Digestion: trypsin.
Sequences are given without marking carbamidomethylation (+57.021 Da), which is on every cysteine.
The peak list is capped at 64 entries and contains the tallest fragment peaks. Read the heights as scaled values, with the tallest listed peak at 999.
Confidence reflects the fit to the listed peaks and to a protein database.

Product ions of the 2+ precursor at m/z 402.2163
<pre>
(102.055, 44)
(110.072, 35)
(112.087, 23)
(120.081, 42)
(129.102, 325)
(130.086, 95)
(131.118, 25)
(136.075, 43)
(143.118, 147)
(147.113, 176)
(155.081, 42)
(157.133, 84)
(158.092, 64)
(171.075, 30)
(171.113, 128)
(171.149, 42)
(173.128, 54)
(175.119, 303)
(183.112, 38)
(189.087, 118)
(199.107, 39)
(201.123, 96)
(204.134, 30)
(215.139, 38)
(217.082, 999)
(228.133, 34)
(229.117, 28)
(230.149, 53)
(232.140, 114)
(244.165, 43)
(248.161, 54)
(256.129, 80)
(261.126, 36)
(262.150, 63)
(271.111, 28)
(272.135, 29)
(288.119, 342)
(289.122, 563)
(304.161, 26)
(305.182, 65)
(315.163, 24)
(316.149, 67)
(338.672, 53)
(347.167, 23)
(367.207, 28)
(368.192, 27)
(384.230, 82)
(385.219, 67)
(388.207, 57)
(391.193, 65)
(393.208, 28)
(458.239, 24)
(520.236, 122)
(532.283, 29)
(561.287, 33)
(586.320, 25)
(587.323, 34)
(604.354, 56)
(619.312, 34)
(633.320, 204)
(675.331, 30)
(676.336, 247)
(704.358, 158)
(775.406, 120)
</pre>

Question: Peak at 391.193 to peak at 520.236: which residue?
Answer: For a gap of 129.043, the match is glutamate (E), with residue mass 129.043.

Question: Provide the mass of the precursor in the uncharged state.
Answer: The expression (m/z − 1.00728) × 2 evaluates to 802.418 Da.

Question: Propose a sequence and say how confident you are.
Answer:
  VALEESR (secure, 99%)

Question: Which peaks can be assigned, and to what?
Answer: immonium E 102.055 | immonium R-NH3 112.087 | a2+ 143.118 | y1-NH3+ 158.092 | b2+ 171.113 | y1+ 175.119 | y2+ 262.150 | y3+ 391.193 | precursor-H2O++ 393.208 | y4+ 520.236 | y5+ 633.320 | y6+ 704.358
Probable second peptide in the scan: LSEVVGSGKDGR/3 at m/z 401.88, with b2+ 201.123 | y2+ 232.140 | y3+ 347.167 | y5+ 532.283 | y6+ 619.312 | y7+ 676.336 | y8+ 775.406